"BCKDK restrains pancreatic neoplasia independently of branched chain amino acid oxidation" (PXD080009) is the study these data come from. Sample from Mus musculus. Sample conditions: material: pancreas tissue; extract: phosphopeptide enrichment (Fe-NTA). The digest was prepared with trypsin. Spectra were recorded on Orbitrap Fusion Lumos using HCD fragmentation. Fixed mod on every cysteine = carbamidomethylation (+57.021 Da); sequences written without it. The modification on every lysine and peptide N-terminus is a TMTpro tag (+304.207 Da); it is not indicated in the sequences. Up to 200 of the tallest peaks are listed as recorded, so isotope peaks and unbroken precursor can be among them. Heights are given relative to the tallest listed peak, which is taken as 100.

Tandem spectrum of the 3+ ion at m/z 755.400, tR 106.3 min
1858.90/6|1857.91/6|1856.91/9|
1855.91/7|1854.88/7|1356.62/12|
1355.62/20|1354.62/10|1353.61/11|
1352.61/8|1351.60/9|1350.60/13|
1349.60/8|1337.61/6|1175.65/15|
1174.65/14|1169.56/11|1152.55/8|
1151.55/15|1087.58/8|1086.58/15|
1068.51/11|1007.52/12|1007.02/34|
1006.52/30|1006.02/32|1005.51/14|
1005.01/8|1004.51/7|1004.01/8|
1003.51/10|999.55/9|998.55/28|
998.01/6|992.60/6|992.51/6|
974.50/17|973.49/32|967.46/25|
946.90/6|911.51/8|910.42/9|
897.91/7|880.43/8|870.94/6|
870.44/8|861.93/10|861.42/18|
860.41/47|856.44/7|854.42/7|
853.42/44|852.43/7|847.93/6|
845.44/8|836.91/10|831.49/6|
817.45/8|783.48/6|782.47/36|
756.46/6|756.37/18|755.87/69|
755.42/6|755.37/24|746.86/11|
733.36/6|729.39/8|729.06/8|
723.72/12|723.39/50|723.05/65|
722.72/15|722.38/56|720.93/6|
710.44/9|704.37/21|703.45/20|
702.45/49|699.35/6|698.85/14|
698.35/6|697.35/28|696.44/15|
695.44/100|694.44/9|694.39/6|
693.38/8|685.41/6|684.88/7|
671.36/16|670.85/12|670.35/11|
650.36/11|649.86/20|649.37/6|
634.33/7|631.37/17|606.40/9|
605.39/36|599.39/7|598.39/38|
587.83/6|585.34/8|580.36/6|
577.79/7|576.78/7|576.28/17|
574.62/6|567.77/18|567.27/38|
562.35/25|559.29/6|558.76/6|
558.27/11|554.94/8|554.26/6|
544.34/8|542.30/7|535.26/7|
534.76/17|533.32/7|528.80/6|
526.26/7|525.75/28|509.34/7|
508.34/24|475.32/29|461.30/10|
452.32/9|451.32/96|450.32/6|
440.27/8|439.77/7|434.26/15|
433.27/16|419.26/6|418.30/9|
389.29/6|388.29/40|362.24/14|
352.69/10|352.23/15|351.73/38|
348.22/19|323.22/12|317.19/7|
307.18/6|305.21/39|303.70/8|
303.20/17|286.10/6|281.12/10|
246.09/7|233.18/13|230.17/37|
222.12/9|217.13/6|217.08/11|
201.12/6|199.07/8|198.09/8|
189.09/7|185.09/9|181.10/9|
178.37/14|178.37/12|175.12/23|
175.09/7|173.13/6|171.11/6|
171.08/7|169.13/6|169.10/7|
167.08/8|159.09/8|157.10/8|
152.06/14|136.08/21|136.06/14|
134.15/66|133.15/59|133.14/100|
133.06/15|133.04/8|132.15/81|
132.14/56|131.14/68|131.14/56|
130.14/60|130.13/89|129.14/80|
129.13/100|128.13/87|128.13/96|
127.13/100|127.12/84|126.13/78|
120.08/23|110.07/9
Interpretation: NYDYILSTGCAPPGK
Match confidence: 99%
Alternatives: nothing close
Modifications: only the fixed ones
Chemical formula: C89[13C]14H160N20[15N]4O30S
Explained intensity: 46%
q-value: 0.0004
Source protein: Glycine N-methyltransferase (Gnmt, Q9QXF8)
Residues: 177-191
Protein's organism: Mus musculus
Order not shown by the fragments: Y2-D3, S7-A11
Interpreted peaks: 126.13 (tag reporter); 127.12 (tag reporter); 127.13 (tag reporter); 128.13 (tag reporter); 128.13 (tag reporter); 129.13 (tag reporter); 129.14 (tag reporter); 130.13 (tag reporter); 130.14 (tag reporter); 131.14 (tag reporter); 131.14 (tag reporter); 132.14 (tag reporter); 132.15 (tag reporter); 133.04 (imm C(cam)); 133.14 (tag reporter); 133.15 (tag reporter); 134.15 (tag reporter); 136.08 (imm Y); 303.20 (y3++); 303.70 (y3++ 13C); 305.21 (cleaved tag); 351.73 (y4++); 352.23 (y4++ 13C); 419.26 (b1); 451.32 (y1); 452.32 (y1 13C); 508.34 (y2); 509.34 (y2 13C); 605.39 (y3); 606.40 (y3 13C); 697.35 (b3); 698.35 (b3 13C); 702.45 (y4); 703.45 (y4 13C); 860.41 (b4); 861.42 (b4 13C); 973.49 (b5); 974.50 (b5 13C); 1086.58 (b6); 1087.58 (b6 13C)